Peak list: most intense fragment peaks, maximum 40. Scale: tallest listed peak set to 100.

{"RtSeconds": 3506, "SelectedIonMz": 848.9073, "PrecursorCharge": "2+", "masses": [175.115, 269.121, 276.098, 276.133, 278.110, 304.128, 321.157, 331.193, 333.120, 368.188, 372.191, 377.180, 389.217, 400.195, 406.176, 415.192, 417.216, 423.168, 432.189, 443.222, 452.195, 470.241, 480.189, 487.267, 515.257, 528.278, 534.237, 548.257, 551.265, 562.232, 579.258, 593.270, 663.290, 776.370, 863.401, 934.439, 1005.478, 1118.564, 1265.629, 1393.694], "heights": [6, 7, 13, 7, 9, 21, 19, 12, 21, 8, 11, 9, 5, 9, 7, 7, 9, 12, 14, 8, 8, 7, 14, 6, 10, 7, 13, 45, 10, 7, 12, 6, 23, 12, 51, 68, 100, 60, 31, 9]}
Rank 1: VGM(ox)QFLAASLDMNQR (confident)
PTMs: oxidation on M3; Formula: C71H117N21O23S2; Precursor error: -4.2 ppm; Share of listed intensity explained: 77%; Cleavages seen: 10 of 14; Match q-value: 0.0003; Organism: Pseudomonas phage; Order not fixed by the main ion series: V1-M3, N13-R15
Annotation:
* 276.13 = a3
* 304.13 = b3
* 333.12 = int. GM(ox)Q
* 389.22 = int. QFL
* 400.20 = y3-NH3
* 417.22 = y3
* 423.17 = int. M(ox)QF
* 432.19 = b4
* 480.19 = int. GM(ox)QF
* 515.26 = b5-CH4SO
* 548.26 = y4
* 551.27 = y10-NH3(2+)
* 562.23 = b5-NH3
* 579.26 = b5
* 663.29 = y5
* 776.37 = y6
* 863.40 = y7
* 934.44 = y8
* 1005.48 = y9
* 1118.56 = y10
* 1265.63 = y11
* 1393.69 = y12

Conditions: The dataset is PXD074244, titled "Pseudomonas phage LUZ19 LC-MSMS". Sample from Pseudomonas phage LUZ19. The digesting enzyme was trypsin. Acquisition instrument: impact II.